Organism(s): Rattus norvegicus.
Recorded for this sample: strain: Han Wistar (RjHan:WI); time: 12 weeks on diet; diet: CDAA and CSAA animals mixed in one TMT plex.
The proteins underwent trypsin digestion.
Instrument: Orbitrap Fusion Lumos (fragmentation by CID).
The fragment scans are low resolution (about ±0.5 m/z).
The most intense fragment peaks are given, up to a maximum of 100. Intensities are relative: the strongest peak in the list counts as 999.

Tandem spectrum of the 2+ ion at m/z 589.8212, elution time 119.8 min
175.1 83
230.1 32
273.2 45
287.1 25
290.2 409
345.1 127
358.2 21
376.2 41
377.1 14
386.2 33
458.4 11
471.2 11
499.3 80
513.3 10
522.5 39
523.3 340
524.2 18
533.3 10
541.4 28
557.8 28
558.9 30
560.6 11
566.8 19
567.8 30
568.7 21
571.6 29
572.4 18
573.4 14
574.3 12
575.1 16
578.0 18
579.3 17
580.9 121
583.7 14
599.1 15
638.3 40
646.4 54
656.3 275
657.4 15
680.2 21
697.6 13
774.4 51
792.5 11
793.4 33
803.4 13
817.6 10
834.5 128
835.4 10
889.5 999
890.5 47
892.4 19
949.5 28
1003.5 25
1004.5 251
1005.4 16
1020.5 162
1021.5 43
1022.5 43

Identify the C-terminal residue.
R (arginine).

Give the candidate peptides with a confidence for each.
(tmt)-GVLFQDDR
P(correct): 0.99

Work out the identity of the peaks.
mz,ion
175.1,y1+
273.2,y2-NH3+
287.1,b1+
290.2,y2+
358.2,a2+
386.2,b2+
499.3,b3+
580.9,precursor-H2O++
646.4,b4+
680.2,y5+
774.4,b5+
793.4,y6+
889.5,b6+
890.5,b6+ isotope
1004.5,b7+
1005.4,b7+ isotope

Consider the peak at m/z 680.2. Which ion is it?
The peak at m/z 680.2 comes from y5+, that is, the last 5 residues (FQDDR), charge 1+.

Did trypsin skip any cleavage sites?
None were missed.

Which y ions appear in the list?
y1, y2, y5 and y6.